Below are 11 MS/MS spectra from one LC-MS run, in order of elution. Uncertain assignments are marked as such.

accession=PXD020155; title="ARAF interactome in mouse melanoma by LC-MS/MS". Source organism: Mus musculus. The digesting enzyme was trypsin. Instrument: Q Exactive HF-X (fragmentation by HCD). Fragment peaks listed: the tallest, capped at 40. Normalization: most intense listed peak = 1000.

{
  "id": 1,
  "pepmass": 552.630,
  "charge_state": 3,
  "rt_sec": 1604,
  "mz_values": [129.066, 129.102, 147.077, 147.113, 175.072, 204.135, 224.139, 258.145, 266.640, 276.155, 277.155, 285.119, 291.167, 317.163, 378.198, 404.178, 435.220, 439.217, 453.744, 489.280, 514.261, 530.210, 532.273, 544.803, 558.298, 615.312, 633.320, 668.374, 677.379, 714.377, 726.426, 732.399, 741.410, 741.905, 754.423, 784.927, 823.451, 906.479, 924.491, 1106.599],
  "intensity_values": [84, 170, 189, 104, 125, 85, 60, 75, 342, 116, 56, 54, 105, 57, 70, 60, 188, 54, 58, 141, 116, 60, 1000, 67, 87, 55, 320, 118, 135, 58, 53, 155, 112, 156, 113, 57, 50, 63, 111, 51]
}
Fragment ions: none made
Peptide call: unidentified

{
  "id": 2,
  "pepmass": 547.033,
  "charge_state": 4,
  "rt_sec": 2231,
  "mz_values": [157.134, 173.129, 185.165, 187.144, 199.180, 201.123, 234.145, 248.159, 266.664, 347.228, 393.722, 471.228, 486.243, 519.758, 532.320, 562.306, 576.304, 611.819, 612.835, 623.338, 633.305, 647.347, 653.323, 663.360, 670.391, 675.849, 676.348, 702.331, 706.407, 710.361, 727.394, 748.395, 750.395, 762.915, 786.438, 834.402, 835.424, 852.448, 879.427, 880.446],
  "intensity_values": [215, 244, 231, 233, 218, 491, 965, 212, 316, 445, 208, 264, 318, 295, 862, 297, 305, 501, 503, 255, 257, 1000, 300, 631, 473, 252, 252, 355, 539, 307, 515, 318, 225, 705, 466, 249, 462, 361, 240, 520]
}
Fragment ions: y2 at 248.16, y5²⁺ at 266.66, b8²⁺ at 471.23, b9²⁺ at 519.76, y5 at 532.32, b10²⁺ at 576.30, b11²⁺ at 611.82, y6 at 647.35, b12²⁺ at 675.85, b12²⁺ M+1 at 676.35, b13-H2O²⁺ at 710.36, y7 at 748.40, y8 at 835.42
Peptide call: N[+0.9840]GFTLHRNPIAQSTDGARTK - 75% or NGFTLHRN[+0.9840]PIAQSTDGARTK - 10%
Protein: F-box/SPRY domain-containing protein 1 (Fbxo45, Q8K3B1)
Residues: 128-147

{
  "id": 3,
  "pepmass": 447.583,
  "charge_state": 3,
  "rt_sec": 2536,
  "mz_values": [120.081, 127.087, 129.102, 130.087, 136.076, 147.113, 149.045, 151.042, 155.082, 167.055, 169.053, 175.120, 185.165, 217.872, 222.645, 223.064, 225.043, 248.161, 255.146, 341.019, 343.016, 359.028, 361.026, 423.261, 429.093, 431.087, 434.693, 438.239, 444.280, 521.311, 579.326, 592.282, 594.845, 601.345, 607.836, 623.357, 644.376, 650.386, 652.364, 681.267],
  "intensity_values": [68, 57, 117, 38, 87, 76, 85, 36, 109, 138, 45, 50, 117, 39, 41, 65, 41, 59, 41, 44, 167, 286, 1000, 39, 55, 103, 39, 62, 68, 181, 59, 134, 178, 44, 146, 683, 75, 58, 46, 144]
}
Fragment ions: y1-H2O at 129.10, y1-NH3 at 130.09, immonium Y at 136.08, y1 at 147.11, y3 at 423.26, b5 at 592.28, y5 at 650.39
Peptide call: SRYQGVNLYIK - 75%

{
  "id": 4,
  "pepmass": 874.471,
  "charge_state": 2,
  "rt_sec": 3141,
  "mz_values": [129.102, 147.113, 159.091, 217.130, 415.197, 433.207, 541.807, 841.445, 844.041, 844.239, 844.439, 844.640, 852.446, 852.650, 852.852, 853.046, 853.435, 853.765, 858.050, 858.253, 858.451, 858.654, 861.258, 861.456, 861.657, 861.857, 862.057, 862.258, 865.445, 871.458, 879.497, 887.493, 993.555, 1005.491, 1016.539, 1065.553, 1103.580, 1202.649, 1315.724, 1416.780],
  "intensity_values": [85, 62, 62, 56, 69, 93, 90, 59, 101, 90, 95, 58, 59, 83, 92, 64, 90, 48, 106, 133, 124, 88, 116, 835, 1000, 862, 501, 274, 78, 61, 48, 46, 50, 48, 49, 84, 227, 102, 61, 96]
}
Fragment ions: y1-H2O at 129.10, y1 at 147.11, immonium W at 159.09, b3-H2O at 415.20, b3 at 433.21, y9 at 1016.54, y10 at 1103.58, y11 at 1202.65, y12 at 1315.72, y13 at 1416.78
Peptide call: LW[+31.9898]TLVSEQTRVNAAK - 40%

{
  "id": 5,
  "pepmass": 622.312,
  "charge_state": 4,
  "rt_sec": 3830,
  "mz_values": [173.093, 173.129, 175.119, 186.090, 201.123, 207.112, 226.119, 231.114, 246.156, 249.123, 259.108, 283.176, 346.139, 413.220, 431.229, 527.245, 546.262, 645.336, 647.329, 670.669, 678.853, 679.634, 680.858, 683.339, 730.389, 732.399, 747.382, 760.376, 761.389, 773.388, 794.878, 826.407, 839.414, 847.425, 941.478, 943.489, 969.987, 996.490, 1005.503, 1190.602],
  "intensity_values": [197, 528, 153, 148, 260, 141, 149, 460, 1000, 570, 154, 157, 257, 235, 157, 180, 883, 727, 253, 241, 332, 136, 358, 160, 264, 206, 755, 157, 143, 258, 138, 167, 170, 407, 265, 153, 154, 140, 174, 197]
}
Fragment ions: int(SL-CO) at 173.13, y1 at 175.12, int(SL) at 201.12, y2 at 246.16, a2 at 249.12, b2-H2O at 259.11, b3-H2O at 346.14, y5 at 546.26, y6 at 645.34, y19³⁺ at 670.67, y13²⁺ at 678.85, y14²⁺ at 747.38, y7 at 773.39, y15-H2O²⁺ at 847.43, y17²⁺ at 941.48, y9 at 943.49, y18²⁺ at 969.99, y19-H2O²⁺ at 996.49, y19²⁺ at 1005.50
Peptide call: EFSLAGGIW[+31.9898]HGRAEGLQVGQDAR - 85%
Theoretical neutral mass: 2485.2098 Da
Order not shown by the fragments: E1-L4, G7-W9, G11-E14, G15-L16, G19-D21

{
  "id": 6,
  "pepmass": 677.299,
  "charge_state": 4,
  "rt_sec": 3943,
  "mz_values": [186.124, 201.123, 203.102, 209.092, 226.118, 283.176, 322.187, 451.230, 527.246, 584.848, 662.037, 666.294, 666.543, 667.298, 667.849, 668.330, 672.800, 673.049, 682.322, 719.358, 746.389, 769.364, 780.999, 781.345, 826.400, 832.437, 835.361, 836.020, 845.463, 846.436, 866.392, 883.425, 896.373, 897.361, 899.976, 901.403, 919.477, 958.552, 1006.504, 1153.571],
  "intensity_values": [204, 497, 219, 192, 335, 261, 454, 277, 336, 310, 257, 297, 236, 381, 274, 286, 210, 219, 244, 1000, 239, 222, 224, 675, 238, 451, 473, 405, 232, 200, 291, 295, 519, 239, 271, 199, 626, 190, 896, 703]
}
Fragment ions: b2 at 203.10, y3²⁺ at 226.12, y2 at 322.19, y3 at 451.23, y5 at 667.30, prec-H2O⁴⁺ at 672.80, prec-H2O⁴⁺ M+1 at 673.05, y6 at 781.35, y21³⁺ at 835.36, y7 at 896.37
Peptide call: TTYDSSLSSYTVPLEKDNSEEFR and a calcium ion in place of two protons (+37.947 Da), position not fixed by the fragments - 40%

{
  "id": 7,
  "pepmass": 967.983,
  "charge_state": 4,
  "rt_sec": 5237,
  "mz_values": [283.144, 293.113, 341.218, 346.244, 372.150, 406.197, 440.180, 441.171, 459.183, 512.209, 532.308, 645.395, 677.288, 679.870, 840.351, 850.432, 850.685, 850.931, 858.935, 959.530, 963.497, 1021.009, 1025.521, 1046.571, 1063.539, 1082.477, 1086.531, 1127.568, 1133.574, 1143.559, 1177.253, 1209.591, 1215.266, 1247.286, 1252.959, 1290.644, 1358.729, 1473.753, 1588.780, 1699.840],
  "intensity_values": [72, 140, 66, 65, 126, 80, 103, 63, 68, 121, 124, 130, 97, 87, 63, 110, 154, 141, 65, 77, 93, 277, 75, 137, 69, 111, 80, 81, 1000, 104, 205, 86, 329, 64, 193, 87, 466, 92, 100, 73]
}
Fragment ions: none made
Peptide call: no confident match

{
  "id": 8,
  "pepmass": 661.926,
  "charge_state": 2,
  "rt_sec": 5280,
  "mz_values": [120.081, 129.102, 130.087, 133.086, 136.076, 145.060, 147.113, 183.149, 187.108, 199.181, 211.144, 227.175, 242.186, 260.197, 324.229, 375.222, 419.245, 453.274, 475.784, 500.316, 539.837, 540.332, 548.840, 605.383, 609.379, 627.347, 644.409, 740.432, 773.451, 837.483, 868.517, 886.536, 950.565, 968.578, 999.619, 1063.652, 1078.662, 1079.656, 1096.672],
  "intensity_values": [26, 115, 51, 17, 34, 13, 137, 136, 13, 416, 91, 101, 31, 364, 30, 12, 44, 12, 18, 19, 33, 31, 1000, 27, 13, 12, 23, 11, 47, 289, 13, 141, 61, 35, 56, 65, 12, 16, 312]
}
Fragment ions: y1-H2O at 129.10, y1-NH3 at 130.09, y1 at 147.11, int(IP-CO) at 183.15, a2 at 199.18, int(IP) at 211.14, b2 at 227.18, y2-H2O at 242.19, y2 at 260.20, b3 at 324.23, y3 at 375.22, int(PLLE) at 453.27, y8²⁺ at 500.32, y9-H2O²⁺ at 539.84, y9-NH3²⁺ at 540.33, y9²⁺ at 548.84, y10²⁺ at 605.38, y5 at 644.41, y6 at 773.45, y7-H2O at 868.52, y7 at 886.54, y8 at 999.62, b9 at 1063.65, y9-H2O at 1078.66, y9-NH3 at 1079.66, y9 at 1096.67
Peptide call: LIPLLERLDLK - 99%
Theoretical neutral mass: 1321.8333 Da
Protein: Probable ATP-dependent RNA helicase DDX6 (Ddx6, P54823)
Residues: 151-161
Termini: one end was not made by the enzyme
Order not shown by the fragments: R7-L8

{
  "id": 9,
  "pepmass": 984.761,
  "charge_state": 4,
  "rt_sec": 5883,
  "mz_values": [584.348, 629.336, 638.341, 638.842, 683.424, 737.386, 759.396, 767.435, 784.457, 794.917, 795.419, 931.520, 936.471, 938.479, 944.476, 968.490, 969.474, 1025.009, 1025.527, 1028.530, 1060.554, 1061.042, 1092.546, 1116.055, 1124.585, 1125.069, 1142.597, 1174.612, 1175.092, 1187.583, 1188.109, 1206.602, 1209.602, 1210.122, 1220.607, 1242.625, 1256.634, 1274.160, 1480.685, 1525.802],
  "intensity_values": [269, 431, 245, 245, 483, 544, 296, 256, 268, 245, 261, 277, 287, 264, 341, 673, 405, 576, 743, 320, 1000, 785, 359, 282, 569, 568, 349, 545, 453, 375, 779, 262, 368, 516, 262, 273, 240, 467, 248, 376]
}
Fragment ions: b6 at 584.35, b12-H2O²⁺ at 629.34, b12²⁺ at 638.34, b12²⁺ M+1 at 638.84, b7 at 683.42, b14²⁺ at 759.40, y6 at 767.44, b8 at 784.46, b15²⁺ at 794.92, b15²⁺ M+1 at 795.42, b9 at 931.52, y17²⁺ at 1025.53, y18²⁺ at 1061.04, y19-H2O²⁺ at 1116.06, y9-H2O at 1124.59, y19²⁺ at 1125.07, y9 at 1142.60, y20²⁺ at 1174.61, y21²⁺ at 1210.12
Peptide call: SRGIGIVTFEQSIEAVQAISM[+15.9949]FN[+0.9840]GQLLFDRPMHVK - 55% or SRGIGIVTFEQSIEAVQ[+0.9840]AISM[+15.9949]FNGQLLFDRPMHVK - 15% or SRGIGIVTFEQSIEAVQAISM[+15.9949]FNGQLLFDRPMHVK via the M+1 peak - 10%

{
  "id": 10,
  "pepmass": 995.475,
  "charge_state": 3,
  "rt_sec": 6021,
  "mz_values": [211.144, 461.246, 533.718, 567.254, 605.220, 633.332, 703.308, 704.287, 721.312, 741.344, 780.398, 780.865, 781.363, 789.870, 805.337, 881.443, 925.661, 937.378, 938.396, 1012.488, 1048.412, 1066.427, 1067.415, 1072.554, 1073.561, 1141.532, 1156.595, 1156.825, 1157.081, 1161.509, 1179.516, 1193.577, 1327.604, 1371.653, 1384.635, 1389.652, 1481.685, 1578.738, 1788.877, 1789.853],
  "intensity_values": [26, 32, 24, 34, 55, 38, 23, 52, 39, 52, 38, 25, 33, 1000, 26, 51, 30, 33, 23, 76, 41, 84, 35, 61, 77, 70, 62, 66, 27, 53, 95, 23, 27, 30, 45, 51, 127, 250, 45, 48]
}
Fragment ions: int(LP) at 211.14, y4 at 461.25, int(PPGWE) at 567.25, b5-NH3 at 605.22, y6 at 633.33, b6-H2O at 703.31, b6-NH3 at 704.29, b6 at 721.31, y13²⁺ at 741.34, y7 at 780.40, y14-H2O²⁺ at 780.87, y14-NH3²⁺ at 781.36, y14²⁺ at 789.87, b7-NH3 at 805.34, y8 at 881.44, b8 at 937.38, y9 at 1012.49, b9-H2O at 1048.41, b9 at 1066.43, y10 at 1141.53, b10-H2O at 1161.51, b10 at 1179.52, y11 at 1327.60, y12 at 1384.64, y13 at 1481.69, y14 at 1578.74
Peptide call: QQSYDVTDELP[+15.9949]LPPGWEMTFTATGQR via the M+1 peak - 90%
Theoretical neutral mass: 2982.3706 Da
Protein: WW domain-containing transcription regulator protein 1 (Wwtr1, Q9EPK5)
Residues: 115-140
Order not shown by the fragments: Q1-V6, T7-D8, P11-L12, T21-A22, T23-R26

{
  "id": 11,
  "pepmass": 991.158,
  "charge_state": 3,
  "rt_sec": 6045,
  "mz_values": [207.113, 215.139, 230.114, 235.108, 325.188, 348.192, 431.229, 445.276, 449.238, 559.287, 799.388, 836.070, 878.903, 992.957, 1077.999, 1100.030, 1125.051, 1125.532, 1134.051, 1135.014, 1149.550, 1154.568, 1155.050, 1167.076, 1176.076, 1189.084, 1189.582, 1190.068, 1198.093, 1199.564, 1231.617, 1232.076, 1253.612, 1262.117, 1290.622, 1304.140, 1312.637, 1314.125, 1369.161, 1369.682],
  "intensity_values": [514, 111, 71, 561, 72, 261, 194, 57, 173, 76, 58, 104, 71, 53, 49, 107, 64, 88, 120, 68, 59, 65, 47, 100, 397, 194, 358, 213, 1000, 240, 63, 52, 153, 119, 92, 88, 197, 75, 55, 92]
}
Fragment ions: a2 at 207.11, int(LT) at 215.14, int(TQ) at 230.11, b2 at 235.11, int(QPV) at 325.19, b3 at 348.19, b4-H2O at 431.23, y4 at 445.28, b4 at 449.24, b5-H2O at 559.29, y16²⁺ at 992.96, y18²⁺ at 1100.03, y19²⁺ at 1149.55, y20-H2O²⁺ at 1189.08, y20-NH3²⁺ at 1189.58, y20²⁺ at 1198.09, b20²⁺ at 1199.56, b11 at 1253.61, y21²⁺ at 1262.12, y22-NH3²⁺ at 1304.14, y22²⁺ at 1312.64, y23²⁺ at 1369.16
Peptide call: SFLTQPVTLLDIYTHWQQTSELGQK and a potassium ion in place of a proton (+37.956 Da), position not fixed by the fragments - 40%